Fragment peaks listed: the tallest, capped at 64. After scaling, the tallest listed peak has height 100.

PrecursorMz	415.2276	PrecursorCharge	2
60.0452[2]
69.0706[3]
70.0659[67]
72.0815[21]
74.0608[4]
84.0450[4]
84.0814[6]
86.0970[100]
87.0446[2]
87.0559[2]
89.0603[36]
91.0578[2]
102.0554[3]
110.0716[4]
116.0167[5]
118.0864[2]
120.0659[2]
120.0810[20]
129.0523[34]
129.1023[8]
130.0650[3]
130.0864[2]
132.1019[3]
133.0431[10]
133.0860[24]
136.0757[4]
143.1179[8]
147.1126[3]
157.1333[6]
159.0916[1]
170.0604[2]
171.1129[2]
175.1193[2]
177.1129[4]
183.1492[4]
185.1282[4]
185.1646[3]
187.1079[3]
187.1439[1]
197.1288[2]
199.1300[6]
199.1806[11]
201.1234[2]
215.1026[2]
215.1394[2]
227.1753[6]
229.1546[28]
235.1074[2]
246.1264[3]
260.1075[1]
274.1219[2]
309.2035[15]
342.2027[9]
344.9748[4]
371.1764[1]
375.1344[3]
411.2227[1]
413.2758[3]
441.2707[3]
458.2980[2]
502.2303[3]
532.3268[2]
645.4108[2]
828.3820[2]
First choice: no reliable match

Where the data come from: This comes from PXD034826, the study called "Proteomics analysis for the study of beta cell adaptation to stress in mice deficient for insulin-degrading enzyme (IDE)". organism=Mus musculus. Experimental condition: strain: NOD; material: pancreatic islets. Digestion protease: trypsin. Instrument = timsTOF. Fragment peaks have been charge-reduced to 1+ wherever their charge could be determined.